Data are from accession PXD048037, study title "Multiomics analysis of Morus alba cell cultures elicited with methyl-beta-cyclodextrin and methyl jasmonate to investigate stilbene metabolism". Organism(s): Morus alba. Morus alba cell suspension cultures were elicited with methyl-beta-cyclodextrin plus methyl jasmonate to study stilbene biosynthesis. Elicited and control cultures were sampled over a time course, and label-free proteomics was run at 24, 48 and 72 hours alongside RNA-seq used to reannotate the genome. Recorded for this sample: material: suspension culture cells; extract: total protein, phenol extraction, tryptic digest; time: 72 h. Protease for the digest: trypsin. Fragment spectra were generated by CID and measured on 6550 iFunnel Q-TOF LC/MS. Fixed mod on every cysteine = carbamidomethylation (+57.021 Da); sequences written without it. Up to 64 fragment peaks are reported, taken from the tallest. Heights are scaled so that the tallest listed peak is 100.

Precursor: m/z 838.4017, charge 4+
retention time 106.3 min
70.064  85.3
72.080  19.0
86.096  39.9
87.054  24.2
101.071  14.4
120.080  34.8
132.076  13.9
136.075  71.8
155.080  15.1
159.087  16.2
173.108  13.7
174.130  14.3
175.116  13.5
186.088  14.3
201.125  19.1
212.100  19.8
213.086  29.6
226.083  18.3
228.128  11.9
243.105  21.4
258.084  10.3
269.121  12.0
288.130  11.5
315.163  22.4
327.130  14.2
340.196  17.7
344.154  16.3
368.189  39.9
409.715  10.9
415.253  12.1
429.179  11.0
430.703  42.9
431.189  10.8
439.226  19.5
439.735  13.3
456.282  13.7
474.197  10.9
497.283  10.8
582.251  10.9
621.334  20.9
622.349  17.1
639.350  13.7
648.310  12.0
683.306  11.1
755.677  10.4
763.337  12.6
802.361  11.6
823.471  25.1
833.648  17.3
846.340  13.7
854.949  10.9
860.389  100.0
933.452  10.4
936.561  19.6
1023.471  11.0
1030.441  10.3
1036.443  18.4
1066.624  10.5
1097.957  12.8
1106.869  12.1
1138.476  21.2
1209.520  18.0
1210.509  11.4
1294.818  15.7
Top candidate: GGPGVASILAIGTANPDNFFNQADYPDYYFR (prob. 99%)
PTMs: none
Monoisotopic mass: 3349.5680 Da
Error: +2.9 ppm
Backbone bonds with an ion: 15 of 30
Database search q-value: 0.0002
Measured neutral mass: 3349.578 Da
Assigned peaks:
  860.389 y6
  70.064 imm(P)
  136.075 imm(Y)
  430.703 y6 2+
  86.096 imm(L/I)
  368.189 b5
  120.080 imm(F)
  213.086 int(PD)
  823.471 b10
  87.054 a2
  315.163 int(GVAS)
  243.105 int(NQ)
  1138.476 y8
  621.334 b8-H2O
  212.100 b3
  936.561 b11
  439.226 b6
  72.080 imm(V)
  1036.443 y16 2+
  1209.520 y9
  340.196 a5
  344.154 int(GTAN)
  155.080 int(GP)
  101.071 imm(Q)
  186.088 int(AN)
  327.130 int(YY)
  639.350 b8
  175.116 y1
  763.337 y5
  269.121 b4
  648.310 y4
  1023.471 y7
  474.197 int(YYF)